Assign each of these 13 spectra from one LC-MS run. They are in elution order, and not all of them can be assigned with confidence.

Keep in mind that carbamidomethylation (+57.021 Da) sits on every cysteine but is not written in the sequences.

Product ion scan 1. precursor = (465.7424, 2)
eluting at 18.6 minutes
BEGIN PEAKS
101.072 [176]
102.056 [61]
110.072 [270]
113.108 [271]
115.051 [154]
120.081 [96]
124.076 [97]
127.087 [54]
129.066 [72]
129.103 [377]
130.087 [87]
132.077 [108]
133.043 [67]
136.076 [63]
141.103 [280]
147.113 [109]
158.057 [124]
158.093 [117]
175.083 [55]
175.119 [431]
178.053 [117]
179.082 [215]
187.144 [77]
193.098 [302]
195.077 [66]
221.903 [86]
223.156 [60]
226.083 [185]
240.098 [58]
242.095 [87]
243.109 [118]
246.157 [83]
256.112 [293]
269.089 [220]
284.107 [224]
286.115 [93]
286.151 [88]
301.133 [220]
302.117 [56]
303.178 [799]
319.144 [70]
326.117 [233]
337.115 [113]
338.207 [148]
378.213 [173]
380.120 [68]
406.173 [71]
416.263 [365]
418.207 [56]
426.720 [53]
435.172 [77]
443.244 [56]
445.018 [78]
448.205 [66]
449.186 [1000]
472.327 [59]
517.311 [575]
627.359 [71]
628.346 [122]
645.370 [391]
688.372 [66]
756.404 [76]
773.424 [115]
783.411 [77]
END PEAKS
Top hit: (carb)-NQQTIGAR
Certainty: almost certain, 99%
Peak assignments:
101.072	imm(Q)
158.057	b1
158.093	y1-NH3
175.119	y1
246.157	y2
269.089	b2-NH3
286.115	b2
286.151	y3-NH3
303.178	y3
378.213	y7-H2O++
416.263	y4
517.311	y5
627.359	y6-H2O
628.346	y6-NH3
645.370	y6
756.404	y7-NH3
773.424	y7

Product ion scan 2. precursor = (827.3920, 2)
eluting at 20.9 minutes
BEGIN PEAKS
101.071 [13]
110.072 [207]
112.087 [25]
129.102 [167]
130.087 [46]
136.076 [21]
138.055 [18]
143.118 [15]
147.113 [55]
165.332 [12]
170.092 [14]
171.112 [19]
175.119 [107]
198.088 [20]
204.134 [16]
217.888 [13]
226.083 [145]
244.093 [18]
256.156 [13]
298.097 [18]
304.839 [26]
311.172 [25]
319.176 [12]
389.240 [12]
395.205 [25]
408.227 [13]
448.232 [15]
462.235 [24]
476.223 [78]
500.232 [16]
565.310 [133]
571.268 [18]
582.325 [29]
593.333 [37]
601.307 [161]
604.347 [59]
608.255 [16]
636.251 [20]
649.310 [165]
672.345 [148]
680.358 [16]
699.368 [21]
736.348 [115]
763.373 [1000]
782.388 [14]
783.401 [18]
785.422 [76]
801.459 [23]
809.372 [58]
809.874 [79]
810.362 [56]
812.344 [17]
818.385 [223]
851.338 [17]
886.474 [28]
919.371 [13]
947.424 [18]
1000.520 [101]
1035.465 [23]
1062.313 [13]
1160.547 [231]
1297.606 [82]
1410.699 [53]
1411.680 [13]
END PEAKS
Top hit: (ac)-SNIHCNTIAPNAGSR
Certainty: almost certain, 99%
Peak assignments:
110.072	imm(H)
112.087	imm(R-NH3)
175.119	y1
226.083	b2-H2O
244.093	b2
298.097	HC internal
319.176	y3
476.223	b4-H2O
601.307	y6
636.251	b5-H2O
649.310	y12++
672.345	y7
785.422	y8
818.385	precursor-H2O++
851.338	b7-H2O
886.474	y9
1000.520	y10
1035.465	b9-H2O
1160.547	y11
1297.606	y12
1410.699	y13

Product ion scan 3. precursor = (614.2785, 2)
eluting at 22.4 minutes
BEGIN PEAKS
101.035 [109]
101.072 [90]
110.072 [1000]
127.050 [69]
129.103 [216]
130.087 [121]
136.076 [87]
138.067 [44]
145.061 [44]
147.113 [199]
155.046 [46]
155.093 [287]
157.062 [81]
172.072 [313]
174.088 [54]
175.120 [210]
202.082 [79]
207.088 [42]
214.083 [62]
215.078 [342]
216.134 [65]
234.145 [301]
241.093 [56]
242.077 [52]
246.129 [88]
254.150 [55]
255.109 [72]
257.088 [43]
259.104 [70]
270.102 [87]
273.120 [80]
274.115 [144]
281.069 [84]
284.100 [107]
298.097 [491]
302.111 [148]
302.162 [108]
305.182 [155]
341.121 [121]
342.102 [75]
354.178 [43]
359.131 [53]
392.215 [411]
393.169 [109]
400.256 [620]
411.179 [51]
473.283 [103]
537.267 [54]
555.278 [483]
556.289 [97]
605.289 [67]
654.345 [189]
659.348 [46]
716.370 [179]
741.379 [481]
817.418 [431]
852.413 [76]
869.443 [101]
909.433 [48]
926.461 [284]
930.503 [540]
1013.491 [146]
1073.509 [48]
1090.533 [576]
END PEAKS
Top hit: (carb)-GNSGQSVYSASK
Certainty: highly likely, 90%
Peak assignments:
101.035	b1
101.072	imm(Q)
129.103	y1-H2O
130.087	y1-NH3
136.076	imm(Y)
147.113	y1
215.078	b2
216.134	y2-H2O
234.145	y2
241.093	NSG-H2O internal
255.109	SGQ-H2O internal
259.104	NSG internal
273.120	SGQ internal
274.115	a3
284.100	b3-H2O
302.111	b3
305.182	y3
341.121	b4-H2O
342.102	b4-NH3
359.131	b4
392.215	y4
537.267	y5-H2O
555.278	y5
654.345	y6
741.379	y7
852.413	y8-NH3
869.443	y8
909.433	y9-NH3
926.461	y9
1013.491	y10

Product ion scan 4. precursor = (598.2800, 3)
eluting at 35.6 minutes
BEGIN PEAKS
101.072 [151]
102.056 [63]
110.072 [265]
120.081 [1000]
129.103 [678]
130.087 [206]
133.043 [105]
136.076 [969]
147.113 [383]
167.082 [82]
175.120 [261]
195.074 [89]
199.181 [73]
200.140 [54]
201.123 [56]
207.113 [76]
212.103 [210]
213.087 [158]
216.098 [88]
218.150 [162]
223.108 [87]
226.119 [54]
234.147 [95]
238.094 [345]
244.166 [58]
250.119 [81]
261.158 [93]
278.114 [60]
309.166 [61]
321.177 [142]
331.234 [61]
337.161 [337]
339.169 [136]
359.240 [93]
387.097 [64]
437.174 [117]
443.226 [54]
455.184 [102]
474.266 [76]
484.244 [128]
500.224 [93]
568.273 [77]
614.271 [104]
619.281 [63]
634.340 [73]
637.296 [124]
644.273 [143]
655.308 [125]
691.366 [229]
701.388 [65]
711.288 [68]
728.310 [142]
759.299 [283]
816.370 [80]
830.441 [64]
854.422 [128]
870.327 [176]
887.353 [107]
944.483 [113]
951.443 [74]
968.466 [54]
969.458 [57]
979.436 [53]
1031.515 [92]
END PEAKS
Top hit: (carb)-GHVYNNPNYGSSELAK
Certainty: almost certain, 99%
Peak assignments:
102.056	imm(E)
110.072	imm(H)
129.103	y1-H2O
130.087	y1-NH3
136.076	imm(Y)
147.113	y1
200.140	y2-H2O
201.123	y2-NH3
218.150	y2
238.094	b2
309.166	a3
331.234	y3
337.161	b3
500.224	b4
614.271	b5
634.340	y6
691.366	y7
711.288	b6-NH3
728.310	b6
854.422	y8
951.443	y9-NH3
968.466	y9

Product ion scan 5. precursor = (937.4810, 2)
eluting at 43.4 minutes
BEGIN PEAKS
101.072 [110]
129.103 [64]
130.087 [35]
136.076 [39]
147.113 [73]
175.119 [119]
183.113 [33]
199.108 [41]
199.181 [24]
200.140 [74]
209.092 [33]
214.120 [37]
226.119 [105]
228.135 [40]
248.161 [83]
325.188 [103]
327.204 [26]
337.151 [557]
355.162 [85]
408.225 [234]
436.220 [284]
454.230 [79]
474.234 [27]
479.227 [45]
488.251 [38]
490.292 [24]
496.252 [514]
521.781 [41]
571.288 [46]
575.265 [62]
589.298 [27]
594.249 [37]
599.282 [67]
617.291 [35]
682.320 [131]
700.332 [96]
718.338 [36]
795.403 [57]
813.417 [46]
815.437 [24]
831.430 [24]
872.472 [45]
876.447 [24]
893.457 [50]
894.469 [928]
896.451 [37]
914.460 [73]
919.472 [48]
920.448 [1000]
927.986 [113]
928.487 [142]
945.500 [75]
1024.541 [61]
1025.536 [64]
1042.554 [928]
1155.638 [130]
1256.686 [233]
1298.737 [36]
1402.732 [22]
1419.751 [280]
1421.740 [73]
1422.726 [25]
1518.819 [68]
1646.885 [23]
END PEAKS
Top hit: EPQVYTLPPSRDELTK isolated at M+1
Certainty: highly likely, 90%
Peak assignments:
101.072	imm(Q)
129.103	y1-H2O
130.087	y1-NH3
136.076	imm(Y)
147.113	y1
199.108	a2
200.140	QV-CO internal
209.092	b2-H2O
226.119	PQ internal
228.135	QV internal
248.161	y2
325.188	PQV internal
337.151	b3-H2O
355.162	b3
436.220	b4-H2O
454.230	b4
488.251	PQVY internal
490.292	y4
521.781	y9++
589.298	a5
599.282	b5-H2O
617.291	b5
682.320	PPSRDE internal
700.332	b6-H2O
718.338	b6
813.417	b14++
815.437	y14-NH3++
831.430	b7
872.472	y15++
927.986	precursor-H2O++
928.487	b8
945.500	y8
1024.541	y9-H2O
1025.536	b9
1042.554	y9
1155.638	y10
1256.686	y11
1402.732	y12-NH3
1419.751	y12
1518.819	y13
1646.885	y14

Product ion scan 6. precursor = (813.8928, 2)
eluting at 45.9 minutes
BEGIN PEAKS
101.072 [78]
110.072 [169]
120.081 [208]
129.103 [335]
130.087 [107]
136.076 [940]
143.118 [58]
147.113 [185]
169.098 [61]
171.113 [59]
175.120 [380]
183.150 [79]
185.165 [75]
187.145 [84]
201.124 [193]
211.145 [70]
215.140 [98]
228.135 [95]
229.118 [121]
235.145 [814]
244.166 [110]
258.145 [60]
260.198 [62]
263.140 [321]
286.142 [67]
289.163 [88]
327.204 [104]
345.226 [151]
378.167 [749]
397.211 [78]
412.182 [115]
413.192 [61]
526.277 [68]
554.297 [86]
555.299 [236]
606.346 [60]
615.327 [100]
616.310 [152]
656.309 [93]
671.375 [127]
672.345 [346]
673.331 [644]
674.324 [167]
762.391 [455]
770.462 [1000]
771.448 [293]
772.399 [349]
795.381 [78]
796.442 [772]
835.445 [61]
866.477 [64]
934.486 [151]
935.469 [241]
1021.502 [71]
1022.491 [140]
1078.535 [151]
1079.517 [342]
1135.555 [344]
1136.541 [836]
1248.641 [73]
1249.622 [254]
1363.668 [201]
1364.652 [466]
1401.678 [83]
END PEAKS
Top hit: YVDLGGSYVGPTQ(deam)NR
Certainty: more likely than not, 70%
Also possible: YVDLGGSYVGPTQN(deam)R, less likely, 30%
Too few site-determining ions to place the modification firmly.
Peak assignments for the leading candidate:
136.076	imm(Y)
143.118	LG-CO internal
171.113	LG internal
175.120	y1
201.124	DL-CO internal
228.135	LGG internal
229.118	DL internal
235.145	a2
263.140	b2
286.142	DLG internal
289.163	y2
378.167	b3
616.310	y5
656.309	y6-NH3
673.331	y6
674.324	b7-H2O
772.399	y7
935.469	y8
1022.491	y9
1079.517	y10
1136.541	y11
1249.622	y12
1364.652	y13

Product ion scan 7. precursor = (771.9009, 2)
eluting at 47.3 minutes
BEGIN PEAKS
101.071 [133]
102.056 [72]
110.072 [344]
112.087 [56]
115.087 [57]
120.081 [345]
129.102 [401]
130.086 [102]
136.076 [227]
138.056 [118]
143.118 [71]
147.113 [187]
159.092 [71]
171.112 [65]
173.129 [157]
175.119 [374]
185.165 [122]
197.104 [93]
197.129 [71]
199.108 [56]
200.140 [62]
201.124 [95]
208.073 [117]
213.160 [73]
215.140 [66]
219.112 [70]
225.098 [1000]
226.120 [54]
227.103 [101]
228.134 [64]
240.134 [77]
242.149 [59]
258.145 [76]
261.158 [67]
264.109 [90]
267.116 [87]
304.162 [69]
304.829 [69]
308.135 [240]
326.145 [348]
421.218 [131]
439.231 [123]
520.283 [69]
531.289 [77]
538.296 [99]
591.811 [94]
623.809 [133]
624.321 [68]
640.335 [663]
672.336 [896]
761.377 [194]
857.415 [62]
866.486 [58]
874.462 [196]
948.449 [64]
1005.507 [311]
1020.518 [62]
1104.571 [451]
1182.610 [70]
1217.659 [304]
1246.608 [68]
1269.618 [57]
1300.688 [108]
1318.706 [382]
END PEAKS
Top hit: SHTIVMLTEVQER
Certainty: almost certain, 99%
Peak assignments:
101.071	imm(Q)
102.056	imm(E)
110.072	imm(H)
112.087	imm(R-NH3)
175.119	y1
185.165	IV-CO internal
197.104	a2
197.129	TI-H2O internal
200.140	VQ-CO internal
213.160	IV internal
215.140	TI internal
225.098	b2
228.134	VQ internal
304.162	y2
308.135	b3-H2O
326.145	b3
421.218	b4-H2O
439.231	b4
520.283	b5-H2O
531.289	y4
538.296	b5
761.377	y6
874.462	y7
1005.507	y8
1104.571	y9
1217.659	y10
1300.688	y11-H2O
1318.706	y11

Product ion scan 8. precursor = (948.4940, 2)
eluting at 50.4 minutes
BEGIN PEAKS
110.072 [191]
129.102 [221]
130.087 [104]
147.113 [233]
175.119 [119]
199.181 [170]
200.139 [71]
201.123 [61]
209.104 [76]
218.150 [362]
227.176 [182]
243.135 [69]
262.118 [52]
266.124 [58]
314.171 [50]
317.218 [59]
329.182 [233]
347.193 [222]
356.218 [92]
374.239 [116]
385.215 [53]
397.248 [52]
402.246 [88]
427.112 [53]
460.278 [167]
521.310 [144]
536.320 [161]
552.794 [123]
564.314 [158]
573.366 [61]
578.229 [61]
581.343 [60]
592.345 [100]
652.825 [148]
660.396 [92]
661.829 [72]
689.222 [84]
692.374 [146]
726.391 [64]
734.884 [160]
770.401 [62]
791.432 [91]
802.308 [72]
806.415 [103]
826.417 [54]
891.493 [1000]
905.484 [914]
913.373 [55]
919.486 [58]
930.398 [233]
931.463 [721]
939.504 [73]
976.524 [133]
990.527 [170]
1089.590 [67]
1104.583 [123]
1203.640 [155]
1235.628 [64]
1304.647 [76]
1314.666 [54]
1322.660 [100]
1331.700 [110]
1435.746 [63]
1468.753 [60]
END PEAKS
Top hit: ILEAHQNVAQMSLIEAK isolated at M+1
Certainty: highly likely, 90%
Peak assignments:
110.072	imm(H)
129.102	y1-H2O
130.087	y1-NH3
147.113	y1
199.181	a2
200.139	y2-H2O
201.123	y2-NH3
209.104	AH internal
218.150	y2
227.176	b2
243.135	LE internal
266.124	HQ internal
314.171	LEA internal
329.182	y3-H2O
347.193	y3
356.218	b3
460.278	y4
536.320	a5
552.794	b10++
564.314	b5
573.366	y5
652.825	b12-H2O++
660.396	y6
661.829	b12++
692.374	b6
734.884	y13++
770.401	y14++
791.432	y7
806.415	b7
826.417	y15-NH3++
905.484	b8
919.486	y8
976.524	b9
990.527	y9
1089.590	y10
1104.583	b10
1203.640	y11
1235.628	b11
1304.647	b12-H2O
1314.666	y12-NH3
1322.660	b12
1331.700	y12
1435.746	b13
1468.753	y13

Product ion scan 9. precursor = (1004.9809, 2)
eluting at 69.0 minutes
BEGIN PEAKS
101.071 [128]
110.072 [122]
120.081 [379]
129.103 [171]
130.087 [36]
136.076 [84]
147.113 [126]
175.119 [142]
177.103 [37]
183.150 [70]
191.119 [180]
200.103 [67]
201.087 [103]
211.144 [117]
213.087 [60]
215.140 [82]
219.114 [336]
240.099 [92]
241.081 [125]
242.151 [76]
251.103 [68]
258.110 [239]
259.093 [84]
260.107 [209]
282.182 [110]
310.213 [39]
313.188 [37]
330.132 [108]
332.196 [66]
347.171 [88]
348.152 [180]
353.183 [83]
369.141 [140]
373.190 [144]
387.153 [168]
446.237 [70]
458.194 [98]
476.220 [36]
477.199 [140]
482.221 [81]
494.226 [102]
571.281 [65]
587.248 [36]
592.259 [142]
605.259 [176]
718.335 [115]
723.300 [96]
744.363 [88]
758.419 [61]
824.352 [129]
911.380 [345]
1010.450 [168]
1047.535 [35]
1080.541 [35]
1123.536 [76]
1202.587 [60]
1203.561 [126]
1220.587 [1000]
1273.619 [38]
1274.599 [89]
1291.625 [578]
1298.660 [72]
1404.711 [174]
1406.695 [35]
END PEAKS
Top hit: FAQ(deam)EQIAPLVSTMDENSK
Certainty: more likely than not, 80%
Also possible: FAQEQ(deam)IAPLVSTMDENSK, less likely, 20%
Too few site-determining ions to place the modification firmly.
Peak assignments for the leading candidate:
101.071	imm(Q)
120.081	imm(F)
129.103	y1-H2O
130.087	y1-NH3
147.113	y1
183.150	PL-CO internal
191.119	a2
201.087	AQ(deam) internal
211.144	PL internal
219.114	b2
240.099	EQ-H2O internal
241.081	Q(deam)E-H2O internal
242.151	QI internal
258.110	EQ internal
259.093	Q(deam)E internal
282.182	IAP internal
310.213	PLV internal
313.188	QIA internal
330.132	AQ(deam)E internal
369.141	Q(deam)EQ-H2O internal
387.153	Q(deam)EQ internal
477.199	b4
587.248	b5-H2O
592.259	y5
605.259	b5
723.300	y6
824.352	y7
911.380	y8
1010.450	y9
1123.536	y10
1202.587	y11-H2O
1203.561	y11-NH3
1220.587	y11
1273.619	y12-H2O
1274.599	y12-NH3
1291.625	y12
1404.711	y13

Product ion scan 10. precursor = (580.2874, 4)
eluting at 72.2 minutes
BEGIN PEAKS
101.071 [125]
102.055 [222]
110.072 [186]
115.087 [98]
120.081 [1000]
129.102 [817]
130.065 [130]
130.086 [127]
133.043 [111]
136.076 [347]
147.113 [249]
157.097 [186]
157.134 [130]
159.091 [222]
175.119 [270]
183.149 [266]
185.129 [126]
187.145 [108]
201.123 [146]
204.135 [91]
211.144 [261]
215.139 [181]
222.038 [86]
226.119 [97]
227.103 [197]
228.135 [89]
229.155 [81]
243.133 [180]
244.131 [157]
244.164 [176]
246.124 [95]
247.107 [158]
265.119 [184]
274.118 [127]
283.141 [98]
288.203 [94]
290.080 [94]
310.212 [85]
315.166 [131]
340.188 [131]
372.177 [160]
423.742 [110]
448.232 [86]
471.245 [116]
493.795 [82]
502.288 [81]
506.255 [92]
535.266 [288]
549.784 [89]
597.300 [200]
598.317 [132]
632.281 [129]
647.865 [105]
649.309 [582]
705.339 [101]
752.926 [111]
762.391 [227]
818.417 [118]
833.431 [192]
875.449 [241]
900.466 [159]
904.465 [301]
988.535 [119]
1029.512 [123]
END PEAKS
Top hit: DKAPGQLECETAIAALNSCLR isolated at M+1
Certainty: highly likely, 90%
Peak assignments:
101.071	imm(Q)
102.055	imm(E)
133.043	imm(C(cam))
175.119	y1
226.119	b2-H2O
227.103	b2-NH3
244.131	b2
283.141	PGQ internal
288.203	y2
315.166	b3
448.232	y3
535.266	y4
597.300	b6
632.281	y5-NH3
649.309	y5
762.391	y6
833.431	y7
904.465	y8

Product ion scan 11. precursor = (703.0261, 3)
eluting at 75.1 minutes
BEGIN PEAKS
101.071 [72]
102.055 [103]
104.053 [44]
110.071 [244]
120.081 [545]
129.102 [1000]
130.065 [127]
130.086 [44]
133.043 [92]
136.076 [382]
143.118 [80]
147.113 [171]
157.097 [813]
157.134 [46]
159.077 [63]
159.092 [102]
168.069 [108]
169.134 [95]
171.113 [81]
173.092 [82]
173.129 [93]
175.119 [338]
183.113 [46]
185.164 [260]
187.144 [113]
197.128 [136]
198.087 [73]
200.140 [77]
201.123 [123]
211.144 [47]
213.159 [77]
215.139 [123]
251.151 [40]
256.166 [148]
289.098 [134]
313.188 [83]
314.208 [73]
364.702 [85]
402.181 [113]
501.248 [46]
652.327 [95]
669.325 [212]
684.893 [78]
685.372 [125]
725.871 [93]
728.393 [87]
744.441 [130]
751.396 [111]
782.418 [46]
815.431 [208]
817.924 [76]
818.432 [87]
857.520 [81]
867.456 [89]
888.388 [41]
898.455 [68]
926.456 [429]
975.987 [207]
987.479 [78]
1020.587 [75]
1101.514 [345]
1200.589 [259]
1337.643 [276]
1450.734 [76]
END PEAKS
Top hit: (carb)-LVGCAIIHVNGDSPEEVVR
Certainty: almost certain, 99%
Peak assignments:
102.055	imm(E)
110.071	imm(H)
129.102	a1
133.043	imm(C(cam))
157.097	b1
175.119	y1
251.151	IH internal
256.166	b2
289.098	GCA internal
313.188	b3
364.702	y6++
402.181	GCAI internal
669.325	y12++
725.871	y13++
728.393	y6
782.418	y14++
815.431	y7
817.924	y15++
818.432	y15++ M+1
926.456	y17++
975.987	y18++
987.479	y9
1101.514	y10
1200.589	y11
1337.643	y12
1450.734	y13

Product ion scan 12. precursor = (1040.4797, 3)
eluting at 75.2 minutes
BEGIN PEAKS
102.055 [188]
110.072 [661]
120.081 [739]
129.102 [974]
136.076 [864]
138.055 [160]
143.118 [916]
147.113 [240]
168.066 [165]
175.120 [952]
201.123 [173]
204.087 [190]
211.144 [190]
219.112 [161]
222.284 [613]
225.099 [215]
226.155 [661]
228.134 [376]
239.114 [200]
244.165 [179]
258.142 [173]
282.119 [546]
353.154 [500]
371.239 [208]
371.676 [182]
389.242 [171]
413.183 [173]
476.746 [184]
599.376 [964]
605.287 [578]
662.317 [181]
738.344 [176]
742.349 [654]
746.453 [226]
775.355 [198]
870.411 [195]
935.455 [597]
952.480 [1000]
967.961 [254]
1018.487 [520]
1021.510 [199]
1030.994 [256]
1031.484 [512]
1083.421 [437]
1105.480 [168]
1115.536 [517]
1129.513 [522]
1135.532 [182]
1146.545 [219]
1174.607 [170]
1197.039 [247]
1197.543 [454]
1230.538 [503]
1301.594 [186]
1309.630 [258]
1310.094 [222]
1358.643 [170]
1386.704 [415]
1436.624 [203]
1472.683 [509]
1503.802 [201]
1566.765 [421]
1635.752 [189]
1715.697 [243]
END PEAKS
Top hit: (ac)-WTTAPKPTMADELYNQDYPIHSVEDR
Certainty: highly likely, 90%
Peak assignments:
102.055	imm(E)
110.072	imm(H)
136.076	imm(Y)
175.120	y1
371.676	y6++
413.183	b3-H2O
476.746	y8++
605.287	y5
742.349	y6
935.455	y8-NH3
952.480	y8
1115.536	y9
1197.039	y20++
1197.543	y20++ M+1
1301.594	b22++
1309.630	y22++
1358.643	y11
1472.683	y12
1635.752	y13

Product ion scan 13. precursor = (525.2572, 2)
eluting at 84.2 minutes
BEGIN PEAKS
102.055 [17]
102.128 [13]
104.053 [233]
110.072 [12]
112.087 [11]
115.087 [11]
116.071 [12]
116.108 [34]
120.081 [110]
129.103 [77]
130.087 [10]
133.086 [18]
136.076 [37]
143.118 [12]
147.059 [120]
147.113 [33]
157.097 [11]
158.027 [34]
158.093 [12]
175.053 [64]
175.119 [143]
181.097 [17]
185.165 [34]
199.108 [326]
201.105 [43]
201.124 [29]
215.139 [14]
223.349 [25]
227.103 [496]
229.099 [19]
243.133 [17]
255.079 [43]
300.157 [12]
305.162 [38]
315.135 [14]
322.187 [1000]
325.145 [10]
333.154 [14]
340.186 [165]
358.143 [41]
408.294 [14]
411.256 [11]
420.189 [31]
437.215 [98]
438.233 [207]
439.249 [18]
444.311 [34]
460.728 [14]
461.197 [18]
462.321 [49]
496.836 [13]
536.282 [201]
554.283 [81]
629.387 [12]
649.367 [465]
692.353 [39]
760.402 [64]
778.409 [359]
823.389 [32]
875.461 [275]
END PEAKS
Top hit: (carb)-MPELVDFR
Certainty: almost certain, 99%
Peak assignments:
102.055	imm(E)
104.053	imm(M)
112.087	imm(R-NH3)
120.081	imm(F)
147.059	a1
158.093	y1-NH3
175.053	b1
175.119	y1
199.108	PE-CO internal
215.139	EL-CO internal
227.103	PE internal
243.133	EL internal
305.162	y2-NH3
322.187	y2
340.186	PEL internal
420.189	y3-NH3
437.215	y3
438.233	y7++
536.282	y4
554.283	PELVD internal
649.367	y5
760.402	y6-H2O
778.409	y6
875.461	y7

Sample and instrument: Biological source: Homo sapiens. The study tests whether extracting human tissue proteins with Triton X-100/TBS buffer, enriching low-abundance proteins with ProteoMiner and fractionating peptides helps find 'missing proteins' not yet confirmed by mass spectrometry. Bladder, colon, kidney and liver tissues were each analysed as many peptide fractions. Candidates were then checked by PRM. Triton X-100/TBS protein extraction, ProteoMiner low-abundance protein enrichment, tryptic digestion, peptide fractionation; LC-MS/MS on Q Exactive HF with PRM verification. Sample details: material: liver tissue; method: LC-MS/MS, Q Exactive HF. Proteins were proteolysed with trypsin. Tandem mass spectra were obtained by HCD.